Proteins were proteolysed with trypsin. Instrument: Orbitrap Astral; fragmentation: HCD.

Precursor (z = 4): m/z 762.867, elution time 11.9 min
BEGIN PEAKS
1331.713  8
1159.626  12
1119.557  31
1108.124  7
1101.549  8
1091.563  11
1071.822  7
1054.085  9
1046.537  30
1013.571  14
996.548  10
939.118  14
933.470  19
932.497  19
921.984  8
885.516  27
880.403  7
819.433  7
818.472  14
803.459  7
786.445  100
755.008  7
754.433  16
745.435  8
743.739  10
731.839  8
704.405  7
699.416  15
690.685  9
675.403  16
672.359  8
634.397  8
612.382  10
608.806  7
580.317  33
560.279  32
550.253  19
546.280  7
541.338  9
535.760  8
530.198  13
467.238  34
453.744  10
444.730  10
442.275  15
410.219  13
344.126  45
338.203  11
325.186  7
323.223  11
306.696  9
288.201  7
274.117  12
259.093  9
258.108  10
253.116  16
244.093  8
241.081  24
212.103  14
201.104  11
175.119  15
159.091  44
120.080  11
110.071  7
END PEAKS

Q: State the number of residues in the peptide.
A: Residues: 22.

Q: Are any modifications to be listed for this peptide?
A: Yes, specifically a TMTpro tag on the N-terminus.

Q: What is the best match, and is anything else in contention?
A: (tmtpro)-HVYDNWPMDWEEEQVSSPNILR
How sure: secure, 99%

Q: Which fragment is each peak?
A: 110.071 -> immonium H, 159.091 -> immonium W, 175.119 -> y1, 212.103 -> PN internal, 241.081 -> EE-H2O internal, 258.108 -> EQ internal, 259.093 -> EE internal, 288.201 -> y2, 306.696 -> y5 2+, 325.186 -> PNI internal, 344.126 -> PMD internal, 410.219 -> b4 2+, 442.275 -> b1, 467.238 -> b5 2+, 541.338 -> b2, 560.279 -> b6 2+, 608.806 -> b7 2+, 612.382 -> y5, 699.416 -> y6, 704.405 -> b3, 731.839 -> b9 2+, 786.445 -> y7, 819.433 -> b4, 880.403 -> b11-H2O 2+, 885.516 -> y8, 933.470 -> b5, 996.548 -> y9-NH3, 1013.571 -> y9, 1091.563 -> a6, 1101.549 -> b6-H2O, 1119.557 -> b6

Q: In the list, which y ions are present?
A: y1, y2, y5, y6, y7, y8 and y9.

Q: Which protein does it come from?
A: Ubiquitin-like protein 3 (UBL3, O95164), residues 38 to 59.

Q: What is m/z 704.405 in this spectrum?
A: That peak, m/z 704.405, is b3: the first 3 residues (HVY), charge 1+.

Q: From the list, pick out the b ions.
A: b1, b2, b3, b4, b5, b6, b7 and b9.